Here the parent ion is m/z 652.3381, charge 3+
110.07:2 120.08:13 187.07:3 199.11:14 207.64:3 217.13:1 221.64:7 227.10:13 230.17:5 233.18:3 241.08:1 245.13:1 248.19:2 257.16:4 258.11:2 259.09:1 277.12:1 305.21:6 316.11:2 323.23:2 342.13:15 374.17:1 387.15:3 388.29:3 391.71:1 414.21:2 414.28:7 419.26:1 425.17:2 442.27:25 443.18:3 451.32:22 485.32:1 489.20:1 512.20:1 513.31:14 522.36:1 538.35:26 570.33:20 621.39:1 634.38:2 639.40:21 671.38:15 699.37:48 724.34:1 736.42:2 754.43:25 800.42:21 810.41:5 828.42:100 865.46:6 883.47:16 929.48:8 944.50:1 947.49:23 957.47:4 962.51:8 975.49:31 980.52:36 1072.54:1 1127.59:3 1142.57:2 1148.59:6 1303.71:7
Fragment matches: 451.32 (y1), 538.35 (y2), 639.40 (y3), 754.43 (y4), 883.47 (y5), 980.52 (y6), 1127.59 (y7), 442.27 (b1), 221.64 (b1++), 513.31 (b2), 257.16 (b2++), 570.33 (b3), 699.37 (b4), 828.42 (b5), 975.49 (b6), 1072.54 (b7), 621.39 (y3-H2O), 736.42 (y4-H2O), 865.46 (y5-H2O), 962.51 (y6-H2O), 810.41 (b5-H2O), 957.47 (b6-H2O), 414.28 (a1), 485.32 (a2), 671.38 (a4), 800.42 (a5), 947.49 (a6), 187.07 (GE internal), 199.11 (PE-CO internal), 217.13 (FP-CO internal), 227.10 (PE internal), 241.08 (EE-H2O internal), 245.13 (FP internal), 258.11 (AGE internal), 259.09 (EE internal), 277.12 (EF internal), 316.11 (GEE internal), 342.13 (PED internal), 374.17 (EFP internal), 387.15 (AGEE internal), 443.18 (PEDT internal), 489.20 (FPED internal), 110.07 (imm H), 120.08 (imm F), 305.21 (whole tag)
Best hit: [TMTpro]-HAGEEFPEDTSK[TMTpro]
Probability: 99%
Other contenders: none close
Chemical formula: C73[13C]14H133N17[15N]4O29 | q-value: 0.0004 | Observed mass: 1953.992 Da | Order not fixed by the main ion series: none

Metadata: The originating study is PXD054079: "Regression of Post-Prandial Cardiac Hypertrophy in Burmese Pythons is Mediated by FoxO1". Sample from Python bivittatus. Experimental condition: material: heart ventricle tissue; mixed: pooled feeding timepoints (TMT multiplex). Proteins were digested with trypsin. Instrument: Q Exactive HF-X. Where isotope peaks gave a fragment's charge, it was converted to its singly charged m/z.